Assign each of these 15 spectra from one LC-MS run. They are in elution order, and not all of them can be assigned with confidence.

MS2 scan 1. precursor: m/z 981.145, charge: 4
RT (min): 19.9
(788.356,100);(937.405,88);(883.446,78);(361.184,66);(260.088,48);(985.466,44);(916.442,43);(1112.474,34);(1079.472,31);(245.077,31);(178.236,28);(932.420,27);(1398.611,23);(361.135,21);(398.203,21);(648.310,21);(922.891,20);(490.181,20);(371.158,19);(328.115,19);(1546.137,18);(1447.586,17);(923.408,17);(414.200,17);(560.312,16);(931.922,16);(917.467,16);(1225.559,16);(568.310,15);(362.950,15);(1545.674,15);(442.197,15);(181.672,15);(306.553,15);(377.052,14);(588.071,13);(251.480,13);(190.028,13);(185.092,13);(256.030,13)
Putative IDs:
  SGDETPGS[Phospho]EAPGDKAVEEQGDDQDSEKS[Phospho]KPAGSDGER	30%
  SGDETPGSEAPGDKAVEEQGDDQDS[Phospho]EKS[Phospho]KPAGSDGER	15%
  SGDETPGS[Phospho]EAPGDKAVEEQGDDQDS[Phospho]EKSKPAGSDGER	10%
Peak identities (first sequence):
361.184: y3
788.356: y8
260.088: b3
490.181: b5
985.466: y10-H3PO4
398.203: internal PGDK
568.310: internal PGDKAV

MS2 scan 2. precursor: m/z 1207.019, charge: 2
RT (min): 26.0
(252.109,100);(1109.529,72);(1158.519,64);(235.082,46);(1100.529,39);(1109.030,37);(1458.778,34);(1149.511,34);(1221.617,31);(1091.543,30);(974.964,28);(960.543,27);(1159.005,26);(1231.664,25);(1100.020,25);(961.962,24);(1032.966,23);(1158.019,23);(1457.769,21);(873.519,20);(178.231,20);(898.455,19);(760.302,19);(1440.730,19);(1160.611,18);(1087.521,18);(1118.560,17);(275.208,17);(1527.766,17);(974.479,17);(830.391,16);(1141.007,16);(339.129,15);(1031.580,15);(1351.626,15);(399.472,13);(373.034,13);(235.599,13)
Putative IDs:
  NHPGS[Phospho]DTS[Phospho]PEAEASSGGGGVALKK	45%
  NHPGSDT[Phospho]S[Phospho]PEAEASSGGGGVALKK	30%
  NHPGS[Phospho]DT[Phospho]SPEAEASSGGGGVALKK	10%
From protein: Large neutral amino acids transporter small subunit 2 (Slc7a8, Q9QXW9) | Location: 14-37
Peak identities (first sequence):
275.208: y2
873.519: y10
960.543: y11
1031.580: y12
1160.611: y13
1231.664: y14
1457.769: y16
252.109: b2
1440.730: y16-NH3
235.082: b2-NH3
1158.019: precursor-H3PO4^2
1458.778: y16 isotope

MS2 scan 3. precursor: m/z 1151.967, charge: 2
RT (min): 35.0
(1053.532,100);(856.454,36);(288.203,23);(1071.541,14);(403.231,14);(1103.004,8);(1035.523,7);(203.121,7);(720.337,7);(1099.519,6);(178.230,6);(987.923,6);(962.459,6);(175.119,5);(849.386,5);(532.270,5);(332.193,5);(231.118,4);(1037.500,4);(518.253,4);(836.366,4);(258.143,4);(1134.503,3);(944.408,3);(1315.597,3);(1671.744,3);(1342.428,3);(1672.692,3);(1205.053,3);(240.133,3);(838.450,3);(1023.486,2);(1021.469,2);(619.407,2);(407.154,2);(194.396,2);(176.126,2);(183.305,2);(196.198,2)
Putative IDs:
  MVSSEGS[Phospho]TESEHLEGMEAGQK	70%
  MVSSEGST[Phospho]ESEHLEGMEAGQK	20%
  MVSS[Phospho]EGSTESEHLEGMEAGQK	5%
From protein: Liprin-alpha-2 (Ppfia2, Q8BSS9) | Location: 230-250
Peak identities (first sequence):
332.193: y3
403.231: y4
532.270: y5
720.337: y7
849.386: y8
962.459: y9
1099.519: y10
1315.597: y12
231.118: b2
258.143: y2-NH3
1671.744: y16-H3PO4
836.366: y16-H3PO4^2
944.408: y18-H3PO4^2
987.923: y19-H3PO4^2
203.121: a2

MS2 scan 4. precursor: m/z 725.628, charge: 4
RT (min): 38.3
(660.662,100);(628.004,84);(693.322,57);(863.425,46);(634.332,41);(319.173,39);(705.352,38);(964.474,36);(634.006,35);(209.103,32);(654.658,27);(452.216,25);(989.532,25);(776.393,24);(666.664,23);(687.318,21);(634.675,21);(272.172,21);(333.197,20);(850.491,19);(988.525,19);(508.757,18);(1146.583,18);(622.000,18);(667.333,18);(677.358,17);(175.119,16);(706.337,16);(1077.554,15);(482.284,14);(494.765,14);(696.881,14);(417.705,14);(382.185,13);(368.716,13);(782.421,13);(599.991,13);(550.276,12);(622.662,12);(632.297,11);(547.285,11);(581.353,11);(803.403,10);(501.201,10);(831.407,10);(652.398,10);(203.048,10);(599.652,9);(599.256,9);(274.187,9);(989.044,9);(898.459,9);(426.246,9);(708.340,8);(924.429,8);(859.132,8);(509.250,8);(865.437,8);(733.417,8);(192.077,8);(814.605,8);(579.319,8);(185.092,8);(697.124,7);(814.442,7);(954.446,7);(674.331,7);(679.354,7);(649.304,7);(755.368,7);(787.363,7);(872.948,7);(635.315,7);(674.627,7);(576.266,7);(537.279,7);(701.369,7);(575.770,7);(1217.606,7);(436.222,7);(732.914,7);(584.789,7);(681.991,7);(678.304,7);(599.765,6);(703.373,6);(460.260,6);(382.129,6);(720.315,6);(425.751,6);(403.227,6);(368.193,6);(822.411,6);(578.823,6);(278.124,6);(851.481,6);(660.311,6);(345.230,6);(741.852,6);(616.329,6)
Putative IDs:
  AHSAQIAKPIRPGHYPASS[Phospho]PTAVHAVR	75%
  AHSAQIAKPIRPGHY[Phospho]PASSPTAVHAVR	15%
Peak identities (first sequence):
175.119: y1
274.187: y2
482.284: y4
581.353: y5
850.491: y8
425.751: y8^2
509.250: y9^2
1146.583: y21^2
209.103: b2
679.354: b7
732.914: b14^2
814.442: b15^2
460.260: y9-H3PO4^2
278.124: b3-H2O
733.417: b14^2 isotope

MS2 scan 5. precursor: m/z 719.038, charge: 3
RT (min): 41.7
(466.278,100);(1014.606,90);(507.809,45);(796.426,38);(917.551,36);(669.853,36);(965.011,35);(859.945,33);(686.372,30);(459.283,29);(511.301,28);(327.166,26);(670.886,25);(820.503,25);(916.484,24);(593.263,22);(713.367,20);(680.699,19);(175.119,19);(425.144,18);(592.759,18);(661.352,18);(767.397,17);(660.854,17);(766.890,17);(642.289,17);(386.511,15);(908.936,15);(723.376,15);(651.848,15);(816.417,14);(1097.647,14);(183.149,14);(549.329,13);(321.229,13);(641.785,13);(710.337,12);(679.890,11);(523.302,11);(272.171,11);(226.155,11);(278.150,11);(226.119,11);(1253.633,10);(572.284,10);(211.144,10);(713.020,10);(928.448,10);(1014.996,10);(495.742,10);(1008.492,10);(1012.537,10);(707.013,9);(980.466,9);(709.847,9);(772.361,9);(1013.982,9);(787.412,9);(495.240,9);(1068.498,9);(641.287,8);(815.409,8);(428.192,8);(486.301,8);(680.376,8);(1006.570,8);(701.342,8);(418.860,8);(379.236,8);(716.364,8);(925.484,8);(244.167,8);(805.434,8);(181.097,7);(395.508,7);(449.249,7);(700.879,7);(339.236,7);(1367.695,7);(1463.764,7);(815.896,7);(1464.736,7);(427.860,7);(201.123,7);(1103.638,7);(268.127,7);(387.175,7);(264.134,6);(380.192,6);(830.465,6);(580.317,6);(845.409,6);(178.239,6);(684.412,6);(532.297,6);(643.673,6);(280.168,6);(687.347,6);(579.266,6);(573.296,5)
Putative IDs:
  KPLSVSPSTDGLRSPS[Phospho]PPPR	75%
  KPLSVSPSTDGLRS[Phospho]PSPPPR	10%
  KPLSVSPS[Phospho]TDGLRSPSPPPR	5%
Peak identities (first sequence):
175.119: y1
272.171: y2
466.278: y4
572.284: y10^2
772.361: y14^2
815.896: y15^2
908.936: y17^2
1013.982: y19^2
226.155: b2
339.236: b3
449.249: b9^2
1012.537: b10
845.409: b16^2
523.302: y10-H3PO4^2
723.376: y14-H3PO4^2
766.890: y15-H3PO4^2
816.417: y16-H3PO4^2
859.945: y17-H3PO4^2
916.484: y18-H3PO4^2
965.011: y19-H3PO4^2
321.229: b3-H2O
660.854: b13-H2O^2
661.352: b13-NH3^2
796.426: b16-H3PO4^2
686.372: precursor-H3PO4^3
713.020: precursor-H2O^3
713.367: precursor-NH3^3
767.397: y15-H3PO4^2 isotope

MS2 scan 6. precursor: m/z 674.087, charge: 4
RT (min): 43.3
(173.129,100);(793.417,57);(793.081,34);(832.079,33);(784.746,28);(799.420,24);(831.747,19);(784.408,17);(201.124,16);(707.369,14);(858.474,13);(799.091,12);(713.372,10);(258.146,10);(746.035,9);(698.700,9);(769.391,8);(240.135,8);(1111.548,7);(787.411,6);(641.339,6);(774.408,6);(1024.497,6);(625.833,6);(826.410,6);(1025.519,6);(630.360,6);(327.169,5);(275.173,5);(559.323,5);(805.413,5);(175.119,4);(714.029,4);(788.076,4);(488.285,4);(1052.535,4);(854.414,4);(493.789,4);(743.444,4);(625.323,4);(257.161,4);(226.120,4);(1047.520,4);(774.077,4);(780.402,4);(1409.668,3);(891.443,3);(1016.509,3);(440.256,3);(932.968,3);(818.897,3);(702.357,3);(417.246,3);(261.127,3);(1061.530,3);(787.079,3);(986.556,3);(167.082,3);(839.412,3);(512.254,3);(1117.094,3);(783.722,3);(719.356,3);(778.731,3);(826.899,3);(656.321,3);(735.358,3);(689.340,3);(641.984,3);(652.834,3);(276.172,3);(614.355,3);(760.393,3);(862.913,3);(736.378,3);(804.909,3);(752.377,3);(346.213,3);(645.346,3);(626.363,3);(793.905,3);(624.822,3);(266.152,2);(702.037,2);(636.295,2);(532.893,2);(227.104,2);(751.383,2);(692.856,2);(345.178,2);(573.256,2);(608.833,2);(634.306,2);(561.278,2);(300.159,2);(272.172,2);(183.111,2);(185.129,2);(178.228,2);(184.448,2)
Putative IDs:
  SIGSLPEREPSAS[Phospho]TSQKDLAAAAAQK	40%
  SIGSLPEREPSASTS[Phospho]QKDLAAAAAQK	30%
  SIGSLPEREPSAST[Phospho]SQKDLAAAAAQK	20%
  SIGSLPEREPS[Phospho]ASTSQKDLAAAAAQK	5%
From protein: G protein-regulated inducer of neurite outgrowth 1 (Gprin1, Q3UNH4) | Location: 665-690
Peak identities (first sequence):
275.173: y2
346.213: y3
417.246: y4
488.285: y5
559.323: y6
630.360: y7
743.444: y8
858.474: y9
986.556: y10
493.789: y10^2
735.358: y14^2
862.913: y17^2
746.035: y21^3
783.722: y22^3
831.747: y24^3
201.124: b2
258.146: b3
345.178: b4
257.161: y2-H2O
854.414: y17-NH3^2
183.111: b2-H2O
240.135: b3-H2O
327.169: b4-H2O
440.256: b5-H2O
173.129: a2
300.159: internal DLA
832.079: y24^3 isotope

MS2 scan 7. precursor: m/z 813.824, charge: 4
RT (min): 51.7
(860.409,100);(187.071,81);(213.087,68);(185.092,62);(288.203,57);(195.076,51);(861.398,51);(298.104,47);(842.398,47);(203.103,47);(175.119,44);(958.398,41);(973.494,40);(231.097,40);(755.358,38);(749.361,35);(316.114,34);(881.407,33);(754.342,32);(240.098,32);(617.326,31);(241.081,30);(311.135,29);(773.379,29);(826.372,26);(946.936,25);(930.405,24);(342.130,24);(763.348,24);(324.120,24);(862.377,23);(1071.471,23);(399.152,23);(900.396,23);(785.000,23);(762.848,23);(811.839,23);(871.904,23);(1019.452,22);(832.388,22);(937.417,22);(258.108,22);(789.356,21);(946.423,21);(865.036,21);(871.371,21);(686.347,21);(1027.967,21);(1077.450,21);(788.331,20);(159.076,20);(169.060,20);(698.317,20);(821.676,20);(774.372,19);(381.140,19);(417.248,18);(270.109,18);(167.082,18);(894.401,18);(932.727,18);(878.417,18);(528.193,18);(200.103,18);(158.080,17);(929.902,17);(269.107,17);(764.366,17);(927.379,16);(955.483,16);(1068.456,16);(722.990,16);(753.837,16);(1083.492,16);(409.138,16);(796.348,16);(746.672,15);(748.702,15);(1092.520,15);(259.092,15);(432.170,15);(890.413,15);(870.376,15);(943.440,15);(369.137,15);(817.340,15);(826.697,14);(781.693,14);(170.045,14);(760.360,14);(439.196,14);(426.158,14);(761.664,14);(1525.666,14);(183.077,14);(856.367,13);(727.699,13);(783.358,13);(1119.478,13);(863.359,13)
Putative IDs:
  ETEGEEQAQYMHVGS[Phospho]C[Carbamidomethyl]QHLSSS[Phospho]AEELR	80%
  ETEGEEQAQYMHVGS[Phospho]C[Carbamidomethyl]QHLSS[Phospho]SAEELR	10%
From protein: Potassium voltage-gated channel subfamily A member 3 (Kcna3, P16390) | Location: 443-469
Peak identities (first sequence):
175.119: y1
288.203: y2
417.248: y3
617.326: y5
871.371: y7
958.398: y8
1071.471: y9
817.340: y20^3
231.097: b2
686.347: y6-H3PO4
773.379: y7-H3PO4
860.409: y8-H3PO4
973.494: y9-H3PO4
811.839: y14-H3PO4^2
929.902: y16-H3PO4^2
213.087: b2-H2O
342.130: b3-H2O
399.152: b4-H2O
528.193: b5-H2O
203.103: a2
298.104: internal EGE-H2O
316.114: internal EGE
426.158: internal C[Carbamidomethyl]QH
432.170: internal YMH
930.405: y16-H3PO4^2 isotope

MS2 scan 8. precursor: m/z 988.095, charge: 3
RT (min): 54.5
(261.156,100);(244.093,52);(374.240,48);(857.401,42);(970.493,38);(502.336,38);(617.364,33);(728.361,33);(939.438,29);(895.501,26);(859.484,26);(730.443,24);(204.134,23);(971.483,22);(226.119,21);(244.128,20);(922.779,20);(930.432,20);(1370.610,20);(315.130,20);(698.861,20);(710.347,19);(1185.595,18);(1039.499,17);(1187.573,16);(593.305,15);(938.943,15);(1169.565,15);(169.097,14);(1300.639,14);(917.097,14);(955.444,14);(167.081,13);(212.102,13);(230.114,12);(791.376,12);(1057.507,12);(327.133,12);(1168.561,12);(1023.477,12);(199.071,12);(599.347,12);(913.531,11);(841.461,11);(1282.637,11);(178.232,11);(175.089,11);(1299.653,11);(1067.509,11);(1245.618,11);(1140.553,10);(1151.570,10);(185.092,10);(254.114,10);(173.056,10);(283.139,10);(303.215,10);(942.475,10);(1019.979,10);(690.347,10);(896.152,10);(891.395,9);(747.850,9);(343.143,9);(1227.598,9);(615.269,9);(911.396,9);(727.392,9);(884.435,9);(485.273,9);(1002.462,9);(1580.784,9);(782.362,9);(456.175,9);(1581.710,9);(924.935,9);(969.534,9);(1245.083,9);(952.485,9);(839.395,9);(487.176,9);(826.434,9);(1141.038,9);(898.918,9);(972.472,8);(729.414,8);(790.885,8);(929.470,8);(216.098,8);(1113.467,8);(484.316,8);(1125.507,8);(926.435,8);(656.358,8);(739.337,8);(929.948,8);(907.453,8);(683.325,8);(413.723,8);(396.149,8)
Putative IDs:
  GDAAGDKLELSEDS[Phospho]PNS[Phospho]EQELDKIGGK	95%
  GDAAGDKLELS[Phospho]EDSPNS[Phospho]EQELDKIGGK	5%
Calculated mass: 2961.2530 Da
Peak identities (first sequence):
204.134: y2
261.156: y3
374.240: y4
502.336: y5
617.364: y6
730.443: y7
859.484: y8
747.850: y13^2
173.056: b2
244.093: b3
315.130: b4
487.176: b6
615.269: b7
728.361: b8
857.401: b9
970.493: b10
1057.507: b11
244.128: y3-NH3
599.347: y6-H2O
969.534: y9-H2O
485.273: y9-H2O^2
1185.595: y11-H3PO4
593.305: y11-H3PO4^2
1299.653: y12-H3PO4
698.861: y13-H3PO4^2
739.337: y13-NH3^2
782.362: y14-H3PO4^2
1125.507: y20-H3PO4^2
710.347: b8-H2O
839.395: b9-H2O
952.485: b10-H2O
1039.499: b11-H2O
1168.561: b12-H2O
1370.610: b14-H3PO4
1581.710: b16-H3PO4
216.098: a3
955.444: precursor-H3PO4^3
212.102: internal PN
484.316: internal KLEL
1169.565: b12-H2O isotope

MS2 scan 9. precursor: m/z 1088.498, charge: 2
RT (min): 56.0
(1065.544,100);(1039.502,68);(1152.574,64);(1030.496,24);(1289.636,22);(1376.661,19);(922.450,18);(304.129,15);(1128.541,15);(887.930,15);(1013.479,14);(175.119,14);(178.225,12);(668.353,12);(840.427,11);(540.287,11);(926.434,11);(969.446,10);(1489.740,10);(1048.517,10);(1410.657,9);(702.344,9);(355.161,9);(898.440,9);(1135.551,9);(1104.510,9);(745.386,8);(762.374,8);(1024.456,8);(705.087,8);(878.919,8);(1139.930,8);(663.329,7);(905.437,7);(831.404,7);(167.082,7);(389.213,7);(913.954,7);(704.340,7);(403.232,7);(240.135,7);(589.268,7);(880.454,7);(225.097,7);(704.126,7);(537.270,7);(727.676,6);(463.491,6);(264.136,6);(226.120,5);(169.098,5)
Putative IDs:
  SFS[Phospho]LGDLSHSPQTAQHVER	95%
Calculated mass: 2174.9746 Da | From protein: Coiled-coil domain-containing protein 177 (Ccdc177, Q3UHB8) | Location: 301-319
Peak identities:
175.119: y1
403.232: y3
540.287: y4
668.353: y5
840.427: y7
1065.544: y9
1152.574: y10
1289.636: y11
1376.661: y12
1489.740: y13
745.386: y13^2
831.404: y15^2
887.930: y16^2
1048.517: y9-NH3
1135.551: y10-NH3
922.450: y17-H3PO4^2
304.129: b3-H3PO4
589.268: b6-H3PO4
702.344: b7-H3PO4
926.434: b9-H3PO4
1013.479: b10-H3PO4
1410.657: b14-H3PO4
1039.502: precursor-H3PO4^2
225.097: internal SH
226.120: internal PQ

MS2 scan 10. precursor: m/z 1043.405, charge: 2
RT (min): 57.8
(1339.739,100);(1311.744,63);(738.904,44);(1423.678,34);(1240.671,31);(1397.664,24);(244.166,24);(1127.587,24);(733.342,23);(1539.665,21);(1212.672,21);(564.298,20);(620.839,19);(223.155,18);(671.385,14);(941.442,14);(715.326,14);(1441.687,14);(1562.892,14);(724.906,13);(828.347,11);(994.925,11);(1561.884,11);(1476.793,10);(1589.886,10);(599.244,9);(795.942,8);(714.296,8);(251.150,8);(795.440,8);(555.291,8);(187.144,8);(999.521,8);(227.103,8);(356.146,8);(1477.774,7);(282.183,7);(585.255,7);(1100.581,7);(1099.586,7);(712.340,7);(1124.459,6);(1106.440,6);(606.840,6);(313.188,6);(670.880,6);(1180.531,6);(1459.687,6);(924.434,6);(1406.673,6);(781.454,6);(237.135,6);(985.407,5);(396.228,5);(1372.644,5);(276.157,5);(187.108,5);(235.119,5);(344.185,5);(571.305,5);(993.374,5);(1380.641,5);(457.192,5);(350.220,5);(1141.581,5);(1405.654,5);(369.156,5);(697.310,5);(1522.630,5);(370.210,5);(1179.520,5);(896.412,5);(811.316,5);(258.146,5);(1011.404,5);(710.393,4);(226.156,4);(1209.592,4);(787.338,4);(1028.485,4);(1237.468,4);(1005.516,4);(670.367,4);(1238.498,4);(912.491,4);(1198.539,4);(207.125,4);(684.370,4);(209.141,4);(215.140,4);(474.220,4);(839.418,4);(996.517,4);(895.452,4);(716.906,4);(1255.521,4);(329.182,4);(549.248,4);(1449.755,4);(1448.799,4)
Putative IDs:
  [Gln->pyro-Glu]-QS[Phospho]SFPHC[Carbamidomethyl]SDLMPSGSEEK	45%
  [Gln->pyro-Glu]-QSS[Phospho]FPHC[Carbamidomethyl]SDLMPSGSEEK	40%
From protein: Potassium voltage-gated channel subfamily A member 4 (Kcna4, Q61423) | Location: 99-116
Peak identities (first sequence):
276.157: y2
549.248: y5
733.342: y7
1179.520: y11
787.338: y14^2
258.146: y2-H2O
474.220: y4-H2O
715.326: y7-H2O
1124.459: b10-H3PO4
1180.531: y11 isotope

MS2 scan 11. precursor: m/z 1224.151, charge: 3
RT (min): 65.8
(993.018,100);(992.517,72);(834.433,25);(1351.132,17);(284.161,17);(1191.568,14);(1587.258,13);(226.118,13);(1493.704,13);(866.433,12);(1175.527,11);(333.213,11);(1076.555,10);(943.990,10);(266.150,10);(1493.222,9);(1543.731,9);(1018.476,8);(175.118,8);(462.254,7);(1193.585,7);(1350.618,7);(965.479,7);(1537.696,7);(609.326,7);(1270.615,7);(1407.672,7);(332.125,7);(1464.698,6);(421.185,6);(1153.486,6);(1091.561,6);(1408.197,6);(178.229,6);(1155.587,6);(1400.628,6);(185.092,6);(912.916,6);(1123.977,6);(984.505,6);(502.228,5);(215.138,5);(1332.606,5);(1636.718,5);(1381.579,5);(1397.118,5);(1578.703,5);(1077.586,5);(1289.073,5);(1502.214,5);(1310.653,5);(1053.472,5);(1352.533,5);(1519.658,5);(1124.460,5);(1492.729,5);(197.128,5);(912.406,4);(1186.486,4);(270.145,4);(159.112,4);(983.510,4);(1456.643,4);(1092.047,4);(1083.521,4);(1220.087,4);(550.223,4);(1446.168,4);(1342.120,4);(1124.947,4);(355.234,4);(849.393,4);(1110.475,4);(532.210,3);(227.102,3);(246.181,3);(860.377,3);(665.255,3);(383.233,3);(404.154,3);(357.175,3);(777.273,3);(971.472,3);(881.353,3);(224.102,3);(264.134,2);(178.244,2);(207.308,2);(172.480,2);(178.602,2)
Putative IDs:
  GPS[Phospho]SQEDESGGLEDS[Phospho]PDRGAC[Carbamidomethyl]STPEMPQFESVK	20%
  GPSS[Phospho]QEDESGGLEDS[Phospho]PDRGAC[Carbamidomethyl]STPEMPQFESVK	20%
  GPSSQEDES[Phospho]GGLEDS[Phospho]PDRGAC[Carbamidomethyl]STPEMPQFESVK	10%
  GPS[Phospho]SQEDESGGLEDSPDRGAC[Carbamidomethyl]ST[Phospho]PEMPQFESVK	5%
Peak identities (first sequence):
246.181: y2
333.213: y3
462.254: y4
609.326: y5
834.433: y7
965.479: y8
1191.568: y10
1018.476: y18^2
1110.475: y20-H3PO4^2
224.102: b3-H3PO4

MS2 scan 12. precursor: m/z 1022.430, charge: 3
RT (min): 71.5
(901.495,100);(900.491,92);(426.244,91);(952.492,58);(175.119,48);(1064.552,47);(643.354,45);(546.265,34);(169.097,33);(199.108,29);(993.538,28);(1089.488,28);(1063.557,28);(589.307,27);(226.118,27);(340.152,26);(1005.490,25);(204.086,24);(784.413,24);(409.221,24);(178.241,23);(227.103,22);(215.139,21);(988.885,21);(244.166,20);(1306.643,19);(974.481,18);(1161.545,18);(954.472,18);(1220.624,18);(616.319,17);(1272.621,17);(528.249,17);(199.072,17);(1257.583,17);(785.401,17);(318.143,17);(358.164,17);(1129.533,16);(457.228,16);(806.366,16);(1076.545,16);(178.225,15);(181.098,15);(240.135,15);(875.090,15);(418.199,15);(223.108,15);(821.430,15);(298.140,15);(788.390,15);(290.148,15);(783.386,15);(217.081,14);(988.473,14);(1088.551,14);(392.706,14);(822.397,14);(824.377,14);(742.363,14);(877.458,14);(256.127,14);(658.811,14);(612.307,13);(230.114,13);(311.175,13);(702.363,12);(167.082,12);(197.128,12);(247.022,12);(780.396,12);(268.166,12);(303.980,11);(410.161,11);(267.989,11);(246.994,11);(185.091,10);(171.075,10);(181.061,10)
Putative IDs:
  YS[Phospho]PGYC[Carbamidomethyl]SSDSPLDS[Phospho]PTKYPTLYPPGR	15%
  YS[Phospho]PGYC[Carbamidomethyl]SSDS[Phospho]PLDSPTKYPTLYPPGR	10%
  YSPGYC[Carbamidomethyl]SSDS[Phospho]PLDS[Phospho]PTKYPTLYPPGR	10%
Peak identities (first sequence):
175.119: y1
426.244: y4
589.307: y5
900.491: y8
1063.557: y9
409.221: y4-NH3
901.495: y8 isotope

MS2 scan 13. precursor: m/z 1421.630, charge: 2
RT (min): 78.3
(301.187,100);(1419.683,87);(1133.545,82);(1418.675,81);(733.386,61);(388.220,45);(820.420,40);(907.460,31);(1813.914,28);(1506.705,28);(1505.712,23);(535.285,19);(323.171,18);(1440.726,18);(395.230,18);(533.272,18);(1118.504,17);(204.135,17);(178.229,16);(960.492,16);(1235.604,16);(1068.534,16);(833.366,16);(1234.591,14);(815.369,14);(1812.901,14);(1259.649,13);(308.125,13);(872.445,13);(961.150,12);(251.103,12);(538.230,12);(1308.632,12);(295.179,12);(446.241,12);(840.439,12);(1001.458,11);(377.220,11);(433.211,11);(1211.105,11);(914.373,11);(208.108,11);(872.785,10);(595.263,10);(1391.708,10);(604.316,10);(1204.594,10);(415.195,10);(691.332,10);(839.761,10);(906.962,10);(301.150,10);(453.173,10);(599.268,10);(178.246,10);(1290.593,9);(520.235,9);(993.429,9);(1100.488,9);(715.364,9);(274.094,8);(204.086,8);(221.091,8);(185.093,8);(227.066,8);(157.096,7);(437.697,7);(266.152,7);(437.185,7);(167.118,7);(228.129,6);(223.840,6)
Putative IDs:
  GYSYFTGSS[Phospho]PPLSPSTPSESPTFSPGK	65%
  GYSYFTGS[Phospho]SPPLSPSTPSESPTFSPGK	20%
  GYSYFT[Phospho]GSSPPLSPSTPSESPTFSPGK	10%
From protein: Protein bassoon (Bsn, O88737) | Location: 1474-1500
Peak identities (first sequence):
204.135: y2
301.187: y3
388.220: y4
535.285: y5
733.386: y7
820.420: y8
1133.545: y11
1234.591: y12
1418.675: y14
1505.712: y15
1812.901: y18
906.962: y18^2
221.091: b2
308.125: b3
453.173: b4-H2O
157.096: internal SP-CO
185.093: internal SP
251.103: internal YS
395.230: internal PPLS
433.211: internal SPTF
599.268: internal PSTPSE
1235.604: y12 isotope
1419.683: y14 isotope
1506.705: y15 isotope
1813.914: y18 isotope

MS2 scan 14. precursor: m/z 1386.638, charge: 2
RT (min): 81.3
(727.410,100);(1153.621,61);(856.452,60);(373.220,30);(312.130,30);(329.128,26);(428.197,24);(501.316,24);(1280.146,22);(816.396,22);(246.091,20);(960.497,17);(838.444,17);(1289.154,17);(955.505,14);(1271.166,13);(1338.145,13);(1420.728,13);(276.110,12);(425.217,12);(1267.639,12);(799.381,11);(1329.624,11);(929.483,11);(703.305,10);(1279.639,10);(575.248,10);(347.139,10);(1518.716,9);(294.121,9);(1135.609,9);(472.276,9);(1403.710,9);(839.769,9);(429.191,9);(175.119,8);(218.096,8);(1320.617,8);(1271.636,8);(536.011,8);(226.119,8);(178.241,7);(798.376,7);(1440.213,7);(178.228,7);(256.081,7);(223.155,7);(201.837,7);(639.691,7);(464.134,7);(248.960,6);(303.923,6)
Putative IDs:
  NMTVEQLLTGS[Phospho]PTS[Phospho]PTVEPEKPTR	85%
  NMTVEQLLT[Phospho]GSPTS[Phospho]PTVEPEKPTR	10%
Calculated mass: 2771.2490 Da | From protein: (E3-independent) E2 ubiquitin-conjugating enzyme UBE2O (Ube2o, Q6ZPJ3) | Location: 823-846
Peak identities (first sequence):
175.119: y1
373.220: y3
501.316: y4
727.410: y6
856.452: y7
955.505: y8
1153.621: y10
1320.617: y11
1518.716: y13
1329.624: y23^2
246.091: b2
347.139: b3
575.248: b5
703.305: b6
816.396: b7
929.483: b8
838.444: y7-H2O
1135.609: y10-H2O
1420.728: y13-H3PO4
329.128: b3-H2O
428.197: b4-H2O
798.376: b7-H2O
218.096: a2

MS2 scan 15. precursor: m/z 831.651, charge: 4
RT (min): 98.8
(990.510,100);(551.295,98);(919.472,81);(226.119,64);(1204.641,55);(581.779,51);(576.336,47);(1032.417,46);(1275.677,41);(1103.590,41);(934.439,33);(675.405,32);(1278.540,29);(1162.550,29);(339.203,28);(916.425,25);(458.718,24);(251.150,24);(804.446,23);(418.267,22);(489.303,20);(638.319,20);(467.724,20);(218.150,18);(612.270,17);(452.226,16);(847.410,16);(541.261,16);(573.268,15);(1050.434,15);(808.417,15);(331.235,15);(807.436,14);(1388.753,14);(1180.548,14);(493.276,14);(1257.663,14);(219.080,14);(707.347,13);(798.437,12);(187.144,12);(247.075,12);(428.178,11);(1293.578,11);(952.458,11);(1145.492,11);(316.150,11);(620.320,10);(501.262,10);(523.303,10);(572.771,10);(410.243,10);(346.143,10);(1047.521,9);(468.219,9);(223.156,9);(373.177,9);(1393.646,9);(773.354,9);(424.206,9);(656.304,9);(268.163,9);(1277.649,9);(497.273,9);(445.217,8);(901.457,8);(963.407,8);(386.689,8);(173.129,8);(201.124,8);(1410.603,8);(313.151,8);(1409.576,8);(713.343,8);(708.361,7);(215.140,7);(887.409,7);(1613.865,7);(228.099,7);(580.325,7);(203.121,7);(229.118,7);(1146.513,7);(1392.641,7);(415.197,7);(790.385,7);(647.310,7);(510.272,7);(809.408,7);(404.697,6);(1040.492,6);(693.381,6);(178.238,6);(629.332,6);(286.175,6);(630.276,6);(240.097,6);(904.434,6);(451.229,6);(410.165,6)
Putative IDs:
  HLSNVSS[Phospho]TGSIDMVDSPQLATLADEVSASLAK	65%
  HLSNVSST[Phospho]GSIDMVDSPQLATLADEVSASLAK	25%
  HLSNVS[Phospho]STGSIDMVDSPQLATLADEVSASLAK	5%
From protein: Microtubule-associated protein tau (Mapt, P10637) | Location: 699-730
Peak identities (first sequence):
218.150: y2
331.235: y3
418.267: y4
489.303: y5
576.336: y6
675.405: y7
804.446: y8
919.472: y9
990.510: y10
1103.590: y11
1204.641: y12
1275.677: y13
1388.753: y14
1613.865: y16
807.436: y16^2
251.150: b2
452.226: b4
551.295: b5
638.319: b6
963.407: b9
1050.434: b10
1278.540: b12
1409.576: b13
201.124: y2-NH3
901.457: y9-H2O
451.229: y9-H2O^2
1257.663: y13-H2O
629.332: y13-H2O^2
798.437: y16-H2O^2
620.320: b6-H2O
707.347: b7-H3PO4
404.697: b8-H3PO4^2
952.458: b10-H3PO4
1032.417: b10-H2O
1145.492: b11-H2O
1180.548: b12-H3PO4
656.304: b13-H3PO4^2
223.156: a2
187.144: internal TL-CO
215.140: internal TL
219.080: internal DM-CO
226.119: internal PQ
229.118: internal ID
247.075: internal DM
268.163: internal LAT-H2O
286.175: internal LAT
313.151: internal SPQ
316.150: internal SID
339.203: internal PQL
346.143: internal DMV
410.243: internal PQLA
428.178: internal DSPQ

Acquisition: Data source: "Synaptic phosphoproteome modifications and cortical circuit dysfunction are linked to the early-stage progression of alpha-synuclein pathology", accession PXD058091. Sample origin: Mus musculus. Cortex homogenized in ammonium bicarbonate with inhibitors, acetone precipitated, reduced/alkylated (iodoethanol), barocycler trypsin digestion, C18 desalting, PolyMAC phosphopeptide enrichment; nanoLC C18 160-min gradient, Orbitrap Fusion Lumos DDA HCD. Recorded for this sample: strain: C57; material: sensorimotor cortex homogenate; treatment: monomeric alpha-synuclein (control); time: 3 months post-injection; extract: phosphopeptide enrichment (PolyMAC). Enzymatic digestion was performed using trypsin. Instrument = Orbitrap Fusion Lumos; fragmentation = HCD.